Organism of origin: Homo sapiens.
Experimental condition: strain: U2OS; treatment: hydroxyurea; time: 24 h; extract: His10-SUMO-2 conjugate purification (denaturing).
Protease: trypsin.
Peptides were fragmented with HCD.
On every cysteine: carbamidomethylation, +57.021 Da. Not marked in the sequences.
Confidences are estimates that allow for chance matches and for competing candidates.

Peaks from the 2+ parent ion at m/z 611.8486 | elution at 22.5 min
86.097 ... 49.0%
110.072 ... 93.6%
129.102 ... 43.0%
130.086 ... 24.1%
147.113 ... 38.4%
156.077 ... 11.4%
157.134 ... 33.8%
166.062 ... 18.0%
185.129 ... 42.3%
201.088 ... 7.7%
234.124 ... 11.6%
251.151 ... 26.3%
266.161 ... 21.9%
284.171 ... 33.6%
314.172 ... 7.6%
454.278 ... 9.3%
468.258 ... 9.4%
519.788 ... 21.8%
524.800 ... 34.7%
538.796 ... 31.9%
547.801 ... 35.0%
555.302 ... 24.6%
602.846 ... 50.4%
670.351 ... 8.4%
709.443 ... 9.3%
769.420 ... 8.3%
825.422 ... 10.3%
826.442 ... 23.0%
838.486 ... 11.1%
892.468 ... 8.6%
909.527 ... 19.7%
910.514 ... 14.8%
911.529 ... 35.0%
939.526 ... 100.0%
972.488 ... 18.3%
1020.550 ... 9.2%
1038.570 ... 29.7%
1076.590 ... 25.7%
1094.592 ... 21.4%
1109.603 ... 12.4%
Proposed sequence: LAEAERVGLHK
Conf.: 0.99
PTMs: none | Molecular formula: C53H91N17O16 | Calculated monoisotopic mass: 1221.6830 Da | Matched intensity: 81% | Backbone bonds with an ion: 10 of 10 | Protein match: DNA topoisomerase 2-alpha (TOP2A, P11388) | Residues: 977-987 | Order not fixed by the main ion series: none
Fragment ions:
939.526  b9
110.072  H immonium
602.846  precursor-H2O^2
86.097  L/I immonium
129.102  y1-H2O
185.129  b2
147.113  y1
911.529  a9
157.134  a2
284.171  y2
538.796  b10^2
1038.570  y9
251.151  internal-LH
1076.590  b10
555.302  y10^2
130.086  y1-NH3
826.442  b8
266.161  y2-H2O
519.788  y9^2
909.527  y8
1109.603  y10
838.486  y7
709.443  y6
454.278  y4
1020.550  y9-H2O
670.351  b6
769.420  b7
201.088  internal-AE
314.172  b3